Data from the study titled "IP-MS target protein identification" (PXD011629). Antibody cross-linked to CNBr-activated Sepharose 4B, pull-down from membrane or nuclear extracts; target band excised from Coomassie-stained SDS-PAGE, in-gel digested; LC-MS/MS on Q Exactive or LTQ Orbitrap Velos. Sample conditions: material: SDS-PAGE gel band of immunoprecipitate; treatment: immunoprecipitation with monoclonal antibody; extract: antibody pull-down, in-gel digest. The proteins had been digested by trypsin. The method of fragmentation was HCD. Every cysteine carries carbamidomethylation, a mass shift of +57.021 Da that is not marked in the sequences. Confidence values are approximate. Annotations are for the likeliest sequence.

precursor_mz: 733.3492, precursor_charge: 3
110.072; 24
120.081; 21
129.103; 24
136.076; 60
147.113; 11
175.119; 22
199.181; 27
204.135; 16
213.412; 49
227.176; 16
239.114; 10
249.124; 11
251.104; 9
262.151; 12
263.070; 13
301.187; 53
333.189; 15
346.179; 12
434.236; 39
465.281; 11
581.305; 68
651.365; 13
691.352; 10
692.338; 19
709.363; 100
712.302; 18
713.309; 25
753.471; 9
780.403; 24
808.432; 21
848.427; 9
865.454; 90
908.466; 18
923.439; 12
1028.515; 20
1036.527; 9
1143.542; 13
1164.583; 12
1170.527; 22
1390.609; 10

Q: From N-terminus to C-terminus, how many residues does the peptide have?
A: It has 18 residues.

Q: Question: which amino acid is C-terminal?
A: Arginine, written R.

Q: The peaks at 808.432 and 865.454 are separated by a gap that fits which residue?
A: Between the peaks lies a gap of 57.022, matching glycine (G), for which the residue mass is 57.021.

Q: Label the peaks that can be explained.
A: 110.072 (imm(H)) | 120.081 (imm(F)) | 136.076 (imm(Y)) | 175.119 (y1) | 199.181 (a2) | 227.176 (b2) | 239.114 (int TH) | 249.124 (int FT) | 262.151 (y2) | 263.070 (int M(ox)D) | 333.189 (y3) | 346.179 (y6-H2O++) | 434.236 (y4) | 465.281 (b4) | 581.305 (y5) | 651.365 (b5) | 691.352 (y6-H2O) | 692.338 (y6-NH3) | 709.363 (y6) | 780.403 (b6) | 808.432 (y7) | 848.427 (y8-NH3) | 865.454 (y8) | 908.466 (b7) | 1028.515 (y9) | 1143.542 (y10) | 1170.527 (b9) | 1390.609 (b11)

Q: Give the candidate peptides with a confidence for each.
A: LLTHWEQM(ox)DYGVQFTASR, probability 0.99

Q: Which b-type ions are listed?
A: b2, b4, b5, b6, b7, b9 and b11.